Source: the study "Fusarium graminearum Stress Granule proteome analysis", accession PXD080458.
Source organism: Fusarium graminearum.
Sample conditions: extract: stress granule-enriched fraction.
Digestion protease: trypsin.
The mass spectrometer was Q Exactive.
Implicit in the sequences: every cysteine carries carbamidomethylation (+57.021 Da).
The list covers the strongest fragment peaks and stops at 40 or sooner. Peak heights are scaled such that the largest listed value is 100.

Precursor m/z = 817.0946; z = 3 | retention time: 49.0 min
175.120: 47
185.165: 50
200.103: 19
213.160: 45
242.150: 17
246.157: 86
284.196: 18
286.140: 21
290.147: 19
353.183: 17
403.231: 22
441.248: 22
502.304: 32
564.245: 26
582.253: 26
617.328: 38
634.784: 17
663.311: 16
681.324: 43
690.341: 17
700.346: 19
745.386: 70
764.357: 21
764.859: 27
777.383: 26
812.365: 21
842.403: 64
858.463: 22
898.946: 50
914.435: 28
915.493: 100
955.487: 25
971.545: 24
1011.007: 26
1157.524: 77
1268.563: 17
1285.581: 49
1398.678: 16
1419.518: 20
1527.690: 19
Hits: {"VLAQQLLGVEIQGGEHSSIEDAR": "99%"}
Modifications: none; Bonds covered: 14 of 22; Protein: RNA exonuclease 4 (REX4, Q4IEV5); Location: 256-278; Measured neutral mass: 2448.262 Da; Residues the ladder does not order: V1-L2, G8-V9, G13-E15, S18-D21
Ion assignments:
y1	175.120
y2	246.157
y6	690.341
y7	777.383
y8	914.435
y11	1157.524
y12	1285.581
y13	1398.678
y14++	764.357
y16++	842.403
y17++	898.946
y18++	955.487
b2	213.160
b3	284.196
y12-NH3	1268.563
y12-NH3++	634.784
y19-NH3++	1011.007
a2	185.165
int. AQ	200.103
int. QL	242.150
int. GVE	286.140
int. LAQQ	441.248
y14++ 13C	764.859
Probably mixed in: EDHTVVMSCEDDLGIQDVIDR/3 at m/z 816.03, with y2 290.147, y3 403.231, y4 502.304, b5 582.253, y5 617.328, b6 681.324, y6 745.386, b7 812.365, y8 915.493